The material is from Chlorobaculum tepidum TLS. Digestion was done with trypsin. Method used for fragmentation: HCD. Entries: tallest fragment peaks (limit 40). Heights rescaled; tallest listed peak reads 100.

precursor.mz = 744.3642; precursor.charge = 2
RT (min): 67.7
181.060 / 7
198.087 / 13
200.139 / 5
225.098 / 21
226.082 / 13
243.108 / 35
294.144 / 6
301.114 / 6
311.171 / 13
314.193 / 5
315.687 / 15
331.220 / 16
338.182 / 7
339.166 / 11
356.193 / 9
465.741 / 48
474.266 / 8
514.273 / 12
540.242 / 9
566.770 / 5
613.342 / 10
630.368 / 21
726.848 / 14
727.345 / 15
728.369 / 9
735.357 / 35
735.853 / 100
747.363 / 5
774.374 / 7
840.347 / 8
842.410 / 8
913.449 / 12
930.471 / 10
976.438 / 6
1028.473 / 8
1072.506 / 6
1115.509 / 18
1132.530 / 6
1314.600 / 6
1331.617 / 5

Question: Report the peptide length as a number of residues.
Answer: It contains 13 residues.

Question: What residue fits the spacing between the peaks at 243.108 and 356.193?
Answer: Between the peaks lies a gap of 113.085, matching leucine or isoleucine (L/I), for which the residue mass is 113.084.

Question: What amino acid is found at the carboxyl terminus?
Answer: Arginine, written R.

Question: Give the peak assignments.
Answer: 331.220 is y_2, 630.368 is y_5, 930.471 is y_8, 465.741 is y_8²⁺, 1132.530 is y_10, 566.770 is y_10²⁺, 243.108 is b_2, 356.193 is b_3, 1028.473 is b_10, 314.193 is y_2-NH3, 514.273 is y_4-NH3, 613.342 is y_5-NH3, 728.369 is y_6-NH3, 842.410 is y_7-NH3, 913.449 is y_8-NH3, 1115.509 is y_10-NH3, 225.098 is b_2-H2O, 226.082 is b_2-NH3, 338.182 is b_3-H2O, 339.166 is b_3-NH3, 540.242 is b_5-H2O, 840.347 is b_8-H2O, 735.357 is precursor-H2O²⁺, 735.853 is precursor-NH3²⁺, 301.114 is int DAN

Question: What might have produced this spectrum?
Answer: QNISDANDVAERR
ID confidence: high

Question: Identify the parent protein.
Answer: Small ribosomal subunit protein uS5 (rpsE, Q8KAI8), residues 150 to 162.

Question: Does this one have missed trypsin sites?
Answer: After R12; 1 in total.